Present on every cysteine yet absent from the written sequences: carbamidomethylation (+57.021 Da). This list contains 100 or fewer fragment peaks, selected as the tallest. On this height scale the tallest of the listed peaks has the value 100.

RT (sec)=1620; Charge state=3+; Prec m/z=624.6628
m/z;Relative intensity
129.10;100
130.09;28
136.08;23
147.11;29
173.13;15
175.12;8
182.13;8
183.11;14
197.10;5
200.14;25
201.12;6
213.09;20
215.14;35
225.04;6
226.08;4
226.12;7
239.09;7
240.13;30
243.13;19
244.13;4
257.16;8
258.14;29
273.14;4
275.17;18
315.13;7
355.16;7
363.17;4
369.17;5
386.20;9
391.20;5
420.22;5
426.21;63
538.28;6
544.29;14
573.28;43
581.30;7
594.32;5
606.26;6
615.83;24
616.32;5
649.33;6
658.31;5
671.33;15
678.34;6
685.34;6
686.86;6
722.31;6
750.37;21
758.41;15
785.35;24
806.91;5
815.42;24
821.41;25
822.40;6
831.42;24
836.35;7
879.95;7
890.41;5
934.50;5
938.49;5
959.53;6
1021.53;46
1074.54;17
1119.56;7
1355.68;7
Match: IEKENALDKGEQLEQK (prob. 99%)
Modifications: none
Molecular formula: C79H134N22O30
Error: +1.6 ppm
Bond coverage: 10 of 15
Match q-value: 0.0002
Protein match: Tropomyosin (DPMN_114642, A0A9D4QRY0)
Taxon: Dreissena polymorpha
Measured neutral mass: 1870.967 Da
Stretches of unproven order: K3-E4, N5-A6, G10-Q12, L13-E14
Explained peaks: 147.11 -> y1 | 275.17 -> y2 | 831.42 -> y7 | 959.53 -> y8 | 1074.54 -> y9 | 594.32 -> y10++ | 686.86 -> y12++ | 815.42 -> y14++ | 879.95 -> y15++ | 243.13 -> b2 | 685.34 -> b6 | 1355.68 -> b12 | 678.34 -> b12++ | 129.10 -> y1-H2O | 130.09 -> y1-NH3 | 257.16 -> y2-H2O | 258.14 -> y2-NH3 | 386.20 -> y3-H2O | 806.91 -> y14-NH3++ | 215.14 -> a2 | 315.13 -> internal-ENA

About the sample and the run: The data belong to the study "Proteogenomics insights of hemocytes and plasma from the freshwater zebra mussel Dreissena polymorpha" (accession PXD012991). The analysed material came from Dreissena polymorpha. Digested with trypsin. Recorded on Q Exactive.